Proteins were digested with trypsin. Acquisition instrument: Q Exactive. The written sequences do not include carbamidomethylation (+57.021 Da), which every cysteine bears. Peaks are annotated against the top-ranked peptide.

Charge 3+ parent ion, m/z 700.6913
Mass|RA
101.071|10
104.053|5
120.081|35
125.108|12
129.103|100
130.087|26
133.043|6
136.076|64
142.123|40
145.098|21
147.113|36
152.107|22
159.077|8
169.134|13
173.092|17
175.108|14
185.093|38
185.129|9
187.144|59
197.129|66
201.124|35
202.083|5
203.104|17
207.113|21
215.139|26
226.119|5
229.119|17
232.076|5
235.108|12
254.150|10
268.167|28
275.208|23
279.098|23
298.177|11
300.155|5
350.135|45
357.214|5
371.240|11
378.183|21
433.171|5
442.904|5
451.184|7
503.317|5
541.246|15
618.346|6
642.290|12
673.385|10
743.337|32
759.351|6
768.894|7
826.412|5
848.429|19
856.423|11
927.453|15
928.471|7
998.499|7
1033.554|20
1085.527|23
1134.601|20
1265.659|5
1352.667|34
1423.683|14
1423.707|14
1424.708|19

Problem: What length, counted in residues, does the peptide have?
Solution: 19 residues.

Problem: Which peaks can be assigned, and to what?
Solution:
- 147.113: y1 +K
- 275.208: y2 +K
- 503.317: y4 +EV
- 618.346: y5 +D
- 848.429: y7 +TE
- 1033.554: y9 +GK
- 1134.601: y10 +T
- 1265.659: y11 +M
- 1352.667: y12 +S
- 1423.707: y13 +A
- 768.894: y14^2 +I
- 826.412: y15^2 +D
- 215.139: b2 +LT
- 129.103: y1-H2O
- 130.087: y1-NH3
- 197.129: b2-H2O
- 268.167: b3-H2O
- 187.144: a2
- 300.155: internal-DIA
- 350.135: internal-AYD
- 357.214: internal-EVK
- 451.184: internal-TAYD
- 104.053: imm(M)
- 136.076: imm(Y)
- 1424.708: y13 isotope

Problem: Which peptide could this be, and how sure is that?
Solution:
1. LTAYDIASMTGKTEDEVKK | 0.99
Apparently also in the isolation window: TTLSAAITTYCAK (2+), giving b2 203.104, y3 378.183, y4 541.246, y5 642.290, y6 743.337, y7 856.423, y9 998.499, y10 1085.527